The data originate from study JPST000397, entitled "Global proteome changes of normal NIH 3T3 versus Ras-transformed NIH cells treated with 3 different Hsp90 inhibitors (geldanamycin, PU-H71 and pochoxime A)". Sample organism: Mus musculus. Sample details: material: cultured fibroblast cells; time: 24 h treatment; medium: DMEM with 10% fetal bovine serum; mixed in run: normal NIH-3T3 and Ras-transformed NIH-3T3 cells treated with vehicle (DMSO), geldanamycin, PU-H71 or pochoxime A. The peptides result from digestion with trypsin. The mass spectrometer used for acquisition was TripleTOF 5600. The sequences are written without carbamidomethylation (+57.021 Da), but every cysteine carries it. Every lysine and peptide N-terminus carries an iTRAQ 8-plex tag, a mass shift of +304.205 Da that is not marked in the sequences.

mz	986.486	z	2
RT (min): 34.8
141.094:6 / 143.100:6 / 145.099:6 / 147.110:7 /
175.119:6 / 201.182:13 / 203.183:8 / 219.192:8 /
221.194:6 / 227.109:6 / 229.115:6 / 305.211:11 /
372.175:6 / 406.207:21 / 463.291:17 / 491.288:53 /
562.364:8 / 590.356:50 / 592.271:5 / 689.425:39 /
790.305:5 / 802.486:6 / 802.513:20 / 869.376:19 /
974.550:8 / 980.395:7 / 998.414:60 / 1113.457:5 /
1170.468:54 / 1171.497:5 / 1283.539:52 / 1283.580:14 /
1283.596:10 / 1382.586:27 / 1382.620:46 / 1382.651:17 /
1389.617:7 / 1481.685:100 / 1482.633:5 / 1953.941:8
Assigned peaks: 175.119 y1+ +R | 406.207 y4+ +GSS | 592.271 y6+ +GE | 869.376 y8+ +NY | 998.414 y9+ +E | 1113.457 y10+ +D | 1170.468 y11+ +G | 1283.539 y12+ +I | 1382.620 y13+ +V | 1481.685 y14+ +V | 491.288 b1+ +W | 590.356 b2+ +V | 689.425 b3+ +V | 802.513 b4+ +I | 974.550 b6+ +GD | 980.395 y9-H2O+ | 463.291 a1+ | 562.364 a2+ | 305.211 whole tag
Proposed peptide: WVVIGDENYGEGSSR (almost certain)
Mods: only the fixed ones
Explained intensity: 76%
Protein match: Aconitate hydratase, mitochondrial (Aco2, Q99KI0)
Protein positions: 657-671
Residues whose order the peaks leave open: N8-Y9, G10-E11, G12-S14